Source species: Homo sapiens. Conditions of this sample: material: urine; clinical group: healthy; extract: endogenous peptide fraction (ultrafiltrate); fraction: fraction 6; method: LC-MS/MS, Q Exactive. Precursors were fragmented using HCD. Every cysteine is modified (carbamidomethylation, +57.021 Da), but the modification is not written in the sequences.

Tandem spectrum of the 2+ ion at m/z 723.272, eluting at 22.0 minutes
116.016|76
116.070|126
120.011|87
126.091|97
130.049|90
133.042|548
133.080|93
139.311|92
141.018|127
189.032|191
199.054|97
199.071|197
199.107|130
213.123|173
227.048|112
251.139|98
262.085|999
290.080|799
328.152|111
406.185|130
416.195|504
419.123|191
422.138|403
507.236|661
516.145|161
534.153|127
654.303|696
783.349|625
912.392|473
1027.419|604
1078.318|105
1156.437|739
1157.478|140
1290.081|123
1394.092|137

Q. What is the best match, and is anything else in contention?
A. {"CEEDEEFTCRA": "99%"}

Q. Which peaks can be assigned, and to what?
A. a1 = 133.042, a2 = 262.085, b2 = 290.080, y3 = 406.185, b3 = 419.123, y4 = 507.236, b4-H2O = 516.145, b4 = 534.153, y5 = 654.303, y6 = 783.349, y7 = 912.392, y8 = 1027.419

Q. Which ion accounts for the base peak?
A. The peak at m/z 262.085 is a2: the first 2 residues (CE), charge 1+, minus CO.

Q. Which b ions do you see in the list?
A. b2, b3 and b4.

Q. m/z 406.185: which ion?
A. Ion y3 is the peak at m/z 406.185: the last 3 residues (CRA), charge 1+.